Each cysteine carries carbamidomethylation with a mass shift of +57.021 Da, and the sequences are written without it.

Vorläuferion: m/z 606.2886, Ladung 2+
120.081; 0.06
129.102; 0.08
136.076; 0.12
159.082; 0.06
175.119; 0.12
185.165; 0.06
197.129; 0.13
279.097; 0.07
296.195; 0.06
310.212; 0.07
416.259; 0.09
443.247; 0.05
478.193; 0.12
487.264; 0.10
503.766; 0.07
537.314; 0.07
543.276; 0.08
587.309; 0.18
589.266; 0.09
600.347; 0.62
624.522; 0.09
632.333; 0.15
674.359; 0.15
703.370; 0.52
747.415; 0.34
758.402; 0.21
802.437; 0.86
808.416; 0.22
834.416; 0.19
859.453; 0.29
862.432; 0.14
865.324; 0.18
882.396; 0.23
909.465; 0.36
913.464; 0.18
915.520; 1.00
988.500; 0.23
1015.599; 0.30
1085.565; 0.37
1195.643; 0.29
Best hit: YDADFPAISGR
How sure: 99%
Modified residues: none
Elemental formula: C54H78N14O18
Theoretical neutral mass: 1210.5619 Da
Precursor error: +0.7 ppm
Backbone bonds with an ion: 4 of 10
Protein match: DNA-directed RNA polymerases I, II, and III subunit RPABC3 (CHLRE_02g102800v5, A0A2K3E2E7)
Location: 39-49
Taxon: Chlamydomonas reinhardtii
Order not fixed by the main ion series: Y1-D2, A3-D4, P6-G10
Fragment annotation:
- 120.081: F immonium
- 136.076: Y immonium
- 175.119: y1
- 279.097: b2
- 600.347: y6
- 747.415: y7

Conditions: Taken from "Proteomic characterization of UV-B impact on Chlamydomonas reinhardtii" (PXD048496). The sample was obtained from Chlamydomonas reinhardtii. The study examines how UV-B exposure changes the proteome of the green alga Chlamydomonas reinhardtii, with attention to photoprotection and light-harvesting complex proteins. Cells were exposed to UV-B or kept under a UV-B-blocking filter, both under dim white light, for 16 h, in three biological replicates each. Sample details: material: cells, membrane-enriched pellet; treatment: control (UV-B blocked); time: 16 h; medium: High Salt Medium. The enzyme used for digestion was trypsin. For these measurements the instrument was Q Exactive HF.